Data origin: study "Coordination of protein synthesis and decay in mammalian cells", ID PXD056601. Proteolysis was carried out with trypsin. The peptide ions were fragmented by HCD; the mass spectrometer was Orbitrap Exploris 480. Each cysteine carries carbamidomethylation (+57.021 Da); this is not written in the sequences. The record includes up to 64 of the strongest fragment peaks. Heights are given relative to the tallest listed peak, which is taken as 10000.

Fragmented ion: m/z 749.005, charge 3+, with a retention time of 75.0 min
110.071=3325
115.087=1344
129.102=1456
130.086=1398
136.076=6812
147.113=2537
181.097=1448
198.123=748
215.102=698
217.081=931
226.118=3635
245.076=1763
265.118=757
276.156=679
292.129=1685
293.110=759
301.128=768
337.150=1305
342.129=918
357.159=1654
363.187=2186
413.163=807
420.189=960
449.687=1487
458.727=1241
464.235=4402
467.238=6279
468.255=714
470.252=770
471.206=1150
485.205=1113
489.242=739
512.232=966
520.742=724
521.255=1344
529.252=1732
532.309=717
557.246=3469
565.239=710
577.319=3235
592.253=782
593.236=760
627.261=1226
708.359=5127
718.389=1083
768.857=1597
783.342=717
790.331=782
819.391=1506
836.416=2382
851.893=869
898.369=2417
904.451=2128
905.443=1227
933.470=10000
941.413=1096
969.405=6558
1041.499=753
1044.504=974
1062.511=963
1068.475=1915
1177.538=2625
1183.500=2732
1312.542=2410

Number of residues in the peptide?
Residue count: 19.

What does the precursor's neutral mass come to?
2243.993 Da = 3 × (m/z − 1.00728).

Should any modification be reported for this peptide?
Modifications to report: none.

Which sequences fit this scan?
YQQHPEDAVDEPQMLTSEK [near certain]

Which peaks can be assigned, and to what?
147.11  y1
276.16  y2
363.19  y3
464.24  y4
577.32  y5
708.36  y6
836.42  y7
933.47  y8
467.24  y8(2+)
1062.51  y9
1177.54  y10
292.13  b2
420.19  b3
557.25  b4
783.34  b6
898.37  b7
449.69  b7(2+)
969.41  b8
485.21  b8(2+)
1068.48  b9
1183.50  b10
592.25  b10(2+)
1312.54  b11
129.10  y1-H2O
130.09  y1-NH3
819.39  y7-NH3
458.73  y8-NH3(2+)
1044.50  y9-H2O
529.25  a4
941.41  a8
198.12  int(PQ-CO)
215.10  int(VD)
217.08  int(SE)
226.12  int(PQ)
245.08  int(ED)
342.13  int(PED)
357.16  int(PQM)
413.16  int(PEDA)
512.23  int(PEDAV)
627.26  int(PEDAVD)
110.07  imm(H)
136.08  imm(Y)

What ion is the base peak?
m/z 933.470 is assigned as y8, that is, the last 8 residues (PQMLTSEK), charge 1+.

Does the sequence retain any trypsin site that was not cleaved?
No, none.